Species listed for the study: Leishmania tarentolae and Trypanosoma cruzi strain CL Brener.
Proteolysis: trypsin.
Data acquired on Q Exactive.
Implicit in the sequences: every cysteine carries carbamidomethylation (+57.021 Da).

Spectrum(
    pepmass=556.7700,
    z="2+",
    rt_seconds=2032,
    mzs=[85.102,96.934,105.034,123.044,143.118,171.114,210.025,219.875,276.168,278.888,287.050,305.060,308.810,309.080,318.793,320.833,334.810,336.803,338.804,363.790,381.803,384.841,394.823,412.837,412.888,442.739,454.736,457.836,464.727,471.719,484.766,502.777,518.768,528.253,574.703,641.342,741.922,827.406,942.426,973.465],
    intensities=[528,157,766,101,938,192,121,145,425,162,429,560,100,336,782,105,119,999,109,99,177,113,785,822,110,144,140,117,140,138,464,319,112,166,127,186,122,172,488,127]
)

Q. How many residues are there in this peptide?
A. Its length is 10 residues.

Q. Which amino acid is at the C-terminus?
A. Arginine, symbol R.

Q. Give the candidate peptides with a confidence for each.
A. AVDADLHDTR
Reliability: 99%

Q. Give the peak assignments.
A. 276.168 [y2], 528.253 [y4], 641.342 [y5], 827.406 [y7], 942.426 [y8], 471.719 [y8(2+)], 171.114 [b2], 143.118 [a2]

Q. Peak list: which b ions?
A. b2.